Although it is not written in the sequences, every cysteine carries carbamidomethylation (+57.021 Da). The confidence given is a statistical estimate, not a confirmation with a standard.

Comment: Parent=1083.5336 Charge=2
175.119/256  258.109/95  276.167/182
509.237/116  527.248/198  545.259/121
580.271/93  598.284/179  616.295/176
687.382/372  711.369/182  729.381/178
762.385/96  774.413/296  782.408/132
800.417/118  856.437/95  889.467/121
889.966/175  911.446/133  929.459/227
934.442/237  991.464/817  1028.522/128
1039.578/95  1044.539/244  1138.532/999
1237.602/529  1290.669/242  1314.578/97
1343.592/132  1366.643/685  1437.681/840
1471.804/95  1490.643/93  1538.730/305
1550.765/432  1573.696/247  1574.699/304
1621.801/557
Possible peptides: {"AGESTVALAEVFGCSPNTVTR": "99%"}
Mass error: +4.8 ppm | Matched intensity: 75% | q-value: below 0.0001 | Stretches of unproven order: A1-E3, S4-V6, P16-V19
Assignments: y1+ = 175.119, b3+ = 258.109, y2+ = 276.167, b6-H2O+ = 527.248, b6+ = 545.259, b7-H2O+ = 598.284, b7+ = 616.295, y6+ = 687.382, b8-H2O+ = 711.369, b8+ = 729.381, y7+ = 774.413, b9-H2O+ = 782.408, b9+ = 800.417, b10+ = 929.459, y8+ = 934.442, y9+ = 991.464, b11+ = 1028.522, y10+ = 1138.532, y11+ = 1237.602, y12+ = 1366.643, y13+ = 1437.681, y14+ = 1550.765, y15+ = 1621.801

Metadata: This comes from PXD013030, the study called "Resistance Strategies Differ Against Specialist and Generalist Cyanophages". Conditions of this sample: organism: Synechococcus; treatment: cyanophage infection. Digestion of the proteins employed trypsin. Instrument: Q Exactive; fragmentation: HCD.